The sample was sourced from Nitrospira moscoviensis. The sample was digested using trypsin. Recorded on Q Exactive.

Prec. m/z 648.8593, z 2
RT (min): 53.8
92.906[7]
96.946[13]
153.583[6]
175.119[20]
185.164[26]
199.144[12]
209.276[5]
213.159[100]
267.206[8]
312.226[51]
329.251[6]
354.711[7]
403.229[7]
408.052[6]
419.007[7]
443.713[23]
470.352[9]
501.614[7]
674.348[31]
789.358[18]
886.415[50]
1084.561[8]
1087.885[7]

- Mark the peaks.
  175.119 -> y1 +R, 403.229 -> y3 +VE, 674.348 -> y6 +GVD, 789.358 -> y7 +N[+0.9840], 886.415 -> y8 +P, 443.713 -> y8++, 1084.561 -> y10 +VV, 213.159 -> b2 +IV, 312.226 -> b3 +V, 185.164 -> a2, 199.144 -> int VV

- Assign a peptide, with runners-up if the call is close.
  IVVVPN[+0.9840]GVDVER
Est. probability: 98%

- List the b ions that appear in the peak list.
  b2 and b3.

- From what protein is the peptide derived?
  Glycosyl transferase, group 1 (NITMOv2_3379, A0A0K2GFP0), residues 203 to 214.

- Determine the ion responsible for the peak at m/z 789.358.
  Assignment for m/z 789.358: y7, i.e. the last 7 residues (NGVDVER), charge 1+.